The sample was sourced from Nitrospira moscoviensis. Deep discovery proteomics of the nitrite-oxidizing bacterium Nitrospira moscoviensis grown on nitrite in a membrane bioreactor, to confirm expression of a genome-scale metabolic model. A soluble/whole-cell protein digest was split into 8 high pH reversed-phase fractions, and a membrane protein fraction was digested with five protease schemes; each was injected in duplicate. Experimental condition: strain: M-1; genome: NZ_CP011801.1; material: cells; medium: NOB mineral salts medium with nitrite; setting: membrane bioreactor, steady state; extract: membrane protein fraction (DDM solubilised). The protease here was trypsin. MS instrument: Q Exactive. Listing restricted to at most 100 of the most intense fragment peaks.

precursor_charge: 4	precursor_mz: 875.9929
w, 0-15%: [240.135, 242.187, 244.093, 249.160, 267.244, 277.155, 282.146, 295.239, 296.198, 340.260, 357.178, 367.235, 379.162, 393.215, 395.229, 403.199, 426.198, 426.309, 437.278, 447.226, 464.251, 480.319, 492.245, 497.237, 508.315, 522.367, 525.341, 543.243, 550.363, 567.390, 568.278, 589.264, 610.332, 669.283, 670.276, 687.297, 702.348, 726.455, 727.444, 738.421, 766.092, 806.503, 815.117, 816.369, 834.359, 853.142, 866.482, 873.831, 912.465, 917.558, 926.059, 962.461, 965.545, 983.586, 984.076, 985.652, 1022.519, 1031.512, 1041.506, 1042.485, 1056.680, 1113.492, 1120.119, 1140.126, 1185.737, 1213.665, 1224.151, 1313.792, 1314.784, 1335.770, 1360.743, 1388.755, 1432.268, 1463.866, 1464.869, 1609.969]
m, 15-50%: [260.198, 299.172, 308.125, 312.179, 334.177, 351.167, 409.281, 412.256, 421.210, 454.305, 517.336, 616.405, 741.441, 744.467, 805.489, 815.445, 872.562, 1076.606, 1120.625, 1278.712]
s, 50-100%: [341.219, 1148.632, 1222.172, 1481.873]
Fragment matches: [(260.198, "y2 +LK"), (517.336, "y5 +GSI"), (616.405, "y6 +V"), (744.467, "y7 +Q"), (872.562, "y8 +K"), (985.652, "y9 +L"), (1056.680, "y10 +A"), (1185.737, "y11 +E"), (1313.792, "y13 +GA"), (1481.873, "y15 +PA"), (741.441, "y15++"), (1609.969, "y16 +K"), (805.489, "y16++"), (926.059, "y18++ +QL"), (983.586, "y19++ +D"), (1076.606, "y21++ +GE"), (1120.119, "y22++ +S"), (1148.632, "y23++ +G"), (766.092, "y23+++"), (1222.172, "y24++ +F"), (815.117, "y24+++"), (1278.712, "y25++ +L"), (1388.755, "y27++ +GY"), (1432.268, "y28++ +S"), (340.260, "b3 +LLI"), (454.305, "b4 +N"), (567.390, "b5 +L"), (242.187, "y2-H2O"), (726.455, "y7-H2O"), (727.444, "y7-NH3"), (1463.866, "y15-H2O"), (917.558, "y18-NH3++"), (1140.126, "y23-NH3++"), (1213.665, "y24-NH3++"), (437.278, "b4-NH3"), (550.363, "b5-NH3"), (426.309, "a4"), (244.093, "internal-DQ"), (249.160, "internal-YL-CO"), (277.155, "internal-YL"), (299.172, "internal-NLA"), (308.125, "internal-SGY"), (334.177, "internal-GYL"), (341.219, "internal-LIN"), (357.178, "internal-DQL"), (379.162, "internal-ASGY"), (412.256, "internal-INLA"), (421.210, "internal-SGYL"), (426.198, "internal-PAGAE"), (497.237, "internal-PAGAEA"), (815.445, "y24+++ isotope"), (1120.625, "y22++ isotope"), (1464.869, "y15-H2O isotope")]
First choice: LLINLASGYLFGSGEDQLKPAGAEALKQVGSILK, probability 0.99
Calculated monoisotopic mass: 3499.9290 Da
Intensity explained: 69%
Bonds covered: 23 of 33
Protein match: Putative Outer membrane protein, OmpA/MotB family (NITMOv2_0198, A0A0K2G6R5)
Position in protein: 298-331
Measured neutral mass: 3499.942 Da